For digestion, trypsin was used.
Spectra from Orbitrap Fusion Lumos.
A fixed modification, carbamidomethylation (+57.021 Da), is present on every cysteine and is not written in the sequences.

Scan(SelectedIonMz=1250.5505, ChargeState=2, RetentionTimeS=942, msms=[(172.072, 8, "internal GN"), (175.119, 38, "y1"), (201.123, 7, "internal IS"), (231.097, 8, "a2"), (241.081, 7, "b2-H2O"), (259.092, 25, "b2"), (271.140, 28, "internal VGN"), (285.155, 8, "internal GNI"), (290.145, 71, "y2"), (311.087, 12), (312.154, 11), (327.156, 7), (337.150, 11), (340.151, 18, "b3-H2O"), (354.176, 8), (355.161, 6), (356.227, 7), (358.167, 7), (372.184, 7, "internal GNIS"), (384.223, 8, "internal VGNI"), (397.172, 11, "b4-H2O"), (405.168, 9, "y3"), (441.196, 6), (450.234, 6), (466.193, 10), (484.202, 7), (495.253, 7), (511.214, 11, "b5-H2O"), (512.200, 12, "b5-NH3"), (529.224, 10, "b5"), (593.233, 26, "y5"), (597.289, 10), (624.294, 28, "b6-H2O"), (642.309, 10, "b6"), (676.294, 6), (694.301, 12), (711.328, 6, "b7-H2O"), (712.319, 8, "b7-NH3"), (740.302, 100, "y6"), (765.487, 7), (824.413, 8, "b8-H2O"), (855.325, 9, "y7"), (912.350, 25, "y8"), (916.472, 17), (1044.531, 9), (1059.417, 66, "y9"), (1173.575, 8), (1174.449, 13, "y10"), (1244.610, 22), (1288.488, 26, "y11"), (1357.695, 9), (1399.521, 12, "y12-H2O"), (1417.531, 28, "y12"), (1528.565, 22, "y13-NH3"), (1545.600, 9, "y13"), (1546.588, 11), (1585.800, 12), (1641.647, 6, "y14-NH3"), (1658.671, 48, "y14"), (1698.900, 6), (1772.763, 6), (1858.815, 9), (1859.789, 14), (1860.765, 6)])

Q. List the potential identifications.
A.
- EEVGNISILQENDFGDFGMDDR, 99%

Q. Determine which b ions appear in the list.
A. b2, b5 and b6.